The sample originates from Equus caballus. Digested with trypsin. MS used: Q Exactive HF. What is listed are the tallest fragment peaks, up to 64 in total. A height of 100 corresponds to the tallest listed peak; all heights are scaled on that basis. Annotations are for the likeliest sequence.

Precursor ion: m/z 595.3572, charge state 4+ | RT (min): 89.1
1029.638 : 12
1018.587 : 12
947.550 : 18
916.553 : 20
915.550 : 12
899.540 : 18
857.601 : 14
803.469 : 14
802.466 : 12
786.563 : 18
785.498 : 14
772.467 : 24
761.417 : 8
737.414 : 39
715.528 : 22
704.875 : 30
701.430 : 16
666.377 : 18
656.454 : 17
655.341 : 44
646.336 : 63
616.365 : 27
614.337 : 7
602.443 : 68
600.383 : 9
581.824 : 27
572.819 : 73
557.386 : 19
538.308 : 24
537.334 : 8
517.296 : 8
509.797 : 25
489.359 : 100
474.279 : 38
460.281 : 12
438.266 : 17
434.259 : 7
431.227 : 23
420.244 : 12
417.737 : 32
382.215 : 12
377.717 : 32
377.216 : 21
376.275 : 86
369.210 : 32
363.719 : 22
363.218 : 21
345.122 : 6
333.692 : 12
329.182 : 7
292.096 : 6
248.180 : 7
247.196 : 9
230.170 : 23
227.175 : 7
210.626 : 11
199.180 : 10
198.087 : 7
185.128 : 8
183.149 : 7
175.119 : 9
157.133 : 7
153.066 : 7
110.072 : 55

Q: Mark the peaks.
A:
y(2)	489.36
y(1)	376.28
b(10)-18^2	572.82
y(3)	602.44
b(11)-18^2	646.34
Imm-H	110.07
b(11)^2	655.34
b(5)	737.41
b(7)^2	474.28
b(5)^2	369.21
b(6)^2	417.74
b(12)^2	704.88
b(10)^2	581.82
b(8)^2	509.80
b(9)^2	538.31
intact tag	230.17
y(4)	715.53
b(4)	666.38
y(5)	786.56
b(7)	947.55
b(2)	438.27
y(6)	857.60
b(8)	1018.59
b(4)^2	333.69
internal IL-28	199.18
y(9)-17^2	600.38
b(3)	537.33
b(13)^2	761.42
internal IA	185.13
internal IAGS	329.18
internal IA-28	157.13
internal IL	227.18
internal GSM[+15.9949]	292.10

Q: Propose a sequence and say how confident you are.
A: [+229.1629]-AHVEAPIAGSM[+15.9949]VLAAILLK[+229.1629] (0.99)
Probably co-isolated: [+229.1629]-ITLVENIATLQIAR (3+), giving y(1) 175.12, b(3) 557.39, b(4) 656.45, y(6) 701.43, y(7) 772.47, b(5) 785.50, b(6) 899.54